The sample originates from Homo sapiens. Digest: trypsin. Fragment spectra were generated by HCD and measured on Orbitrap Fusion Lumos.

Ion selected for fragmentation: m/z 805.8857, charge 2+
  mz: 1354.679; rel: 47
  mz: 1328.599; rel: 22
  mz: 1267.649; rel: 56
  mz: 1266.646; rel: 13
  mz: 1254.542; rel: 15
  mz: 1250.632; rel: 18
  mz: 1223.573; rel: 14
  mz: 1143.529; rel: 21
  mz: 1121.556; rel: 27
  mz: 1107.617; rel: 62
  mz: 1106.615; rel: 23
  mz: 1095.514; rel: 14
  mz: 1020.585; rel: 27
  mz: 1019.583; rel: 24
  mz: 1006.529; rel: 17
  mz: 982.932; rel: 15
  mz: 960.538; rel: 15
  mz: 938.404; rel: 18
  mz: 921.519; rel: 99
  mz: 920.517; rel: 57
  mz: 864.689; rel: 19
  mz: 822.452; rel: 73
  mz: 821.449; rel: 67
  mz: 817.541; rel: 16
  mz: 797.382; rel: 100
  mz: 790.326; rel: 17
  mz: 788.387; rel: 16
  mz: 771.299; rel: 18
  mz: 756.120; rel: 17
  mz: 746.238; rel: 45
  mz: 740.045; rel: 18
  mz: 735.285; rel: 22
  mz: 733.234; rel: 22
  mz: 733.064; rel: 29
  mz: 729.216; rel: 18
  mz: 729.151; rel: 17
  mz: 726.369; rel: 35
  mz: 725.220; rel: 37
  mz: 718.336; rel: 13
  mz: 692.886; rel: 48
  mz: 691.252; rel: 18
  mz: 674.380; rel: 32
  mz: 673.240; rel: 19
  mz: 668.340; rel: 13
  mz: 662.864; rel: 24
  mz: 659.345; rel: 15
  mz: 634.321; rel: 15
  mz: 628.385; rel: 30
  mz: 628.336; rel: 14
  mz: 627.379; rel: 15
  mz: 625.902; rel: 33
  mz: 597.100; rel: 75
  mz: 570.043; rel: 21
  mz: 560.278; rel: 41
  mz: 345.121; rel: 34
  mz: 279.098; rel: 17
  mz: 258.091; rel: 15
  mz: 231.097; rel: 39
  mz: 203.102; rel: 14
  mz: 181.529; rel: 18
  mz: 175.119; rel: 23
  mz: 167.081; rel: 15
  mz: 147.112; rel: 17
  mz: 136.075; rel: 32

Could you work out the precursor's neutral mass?
M = (m/z − 1.00728) × 2 = 1609.757 Da.

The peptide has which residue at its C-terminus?
Lysine, symbol K.

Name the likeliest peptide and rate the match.
C(+57.02)PSC(+57.02)SVVFGGVNSIK
Probability: 99%

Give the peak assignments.
147.112 is y1 | 258.091 is b2 | 345.121 is b3 | 668.340 is y13-H2O^2+ | 673.240 is b6-H2O | 674.380 is y7 | 691.252 is b6 | 790.326 is b7 | 821.449 is y8 | 920.517 is y9 | 1019.583 is y10 | 1020.585 is y10 iso1 | 1106.615 is y11 | 1266.646 is y12

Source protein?
Zinc finger protein 687 (ZNF687, Q8N1G0), residues 766 to 780.

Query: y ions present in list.
y1, y7, y8, y9, y10, y11 and y12.

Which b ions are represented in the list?
b2, b3, b6 and b7.

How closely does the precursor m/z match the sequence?
The calculated m/z comes out at 805.8869, for an error of -1.5 ppm.